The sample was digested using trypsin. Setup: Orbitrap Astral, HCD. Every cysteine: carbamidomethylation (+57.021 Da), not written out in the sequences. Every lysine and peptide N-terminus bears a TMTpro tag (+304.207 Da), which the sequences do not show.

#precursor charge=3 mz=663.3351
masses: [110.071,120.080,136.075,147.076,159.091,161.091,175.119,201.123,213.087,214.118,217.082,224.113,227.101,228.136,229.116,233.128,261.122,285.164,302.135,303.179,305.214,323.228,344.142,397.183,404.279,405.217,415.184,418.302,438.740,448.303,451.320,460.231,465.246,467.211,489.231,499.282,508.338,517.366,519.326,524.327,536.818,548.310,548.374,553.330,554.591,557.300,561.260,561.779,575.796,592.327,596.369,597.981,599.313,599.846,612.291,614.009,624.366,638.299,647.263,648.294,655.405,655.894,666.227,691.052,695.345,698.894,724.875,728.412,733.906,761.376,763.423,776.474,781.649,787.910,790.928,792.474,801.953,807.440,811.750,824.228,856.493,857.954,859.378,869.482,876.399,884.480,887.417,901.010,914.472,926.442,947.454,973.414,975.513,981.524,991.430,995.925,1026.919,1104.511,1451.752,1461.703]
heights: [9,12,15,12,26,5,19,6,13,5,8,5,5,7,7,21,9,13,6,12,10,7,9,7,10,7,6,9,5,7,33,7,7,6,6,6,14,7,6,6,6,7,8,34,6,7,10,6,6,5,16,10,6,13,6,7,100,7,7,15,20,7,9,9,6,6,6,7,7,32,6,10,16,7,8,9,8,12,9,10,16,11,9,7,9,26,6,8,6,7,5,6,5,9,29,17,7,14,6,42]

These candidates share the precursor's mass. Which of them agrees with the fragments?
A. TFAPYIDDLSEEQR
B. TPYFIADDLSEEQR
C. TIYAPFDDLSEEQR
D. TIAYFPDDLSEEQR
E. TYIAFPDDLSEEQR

TFAPYIDDLSEEQR (A). A count of matched b and y ions gives 11 for A, 7 for B, 7 for C, 7 for D and 7 for E.

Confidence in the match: 99%
Fragment ions: {"y1": 175.119, "y2": 303.179, "y4": 561.260, "y5": 648.294, "y6": 761.376, "y7": 876.399, "y8": 991.430, "y9": 1104.511, "b2": 553.330, "b3": 624.366, "b5": 884.480, "y2-H2O": 285.164, "y7-NH3": 859.378, "y8-H2O": 973.414, "a3": 596.369, "internal IDD": 344.142, "internal PYID": 489.231, "imm F": 120.080, "imm Y": 136.075, "tag ion": 305.214}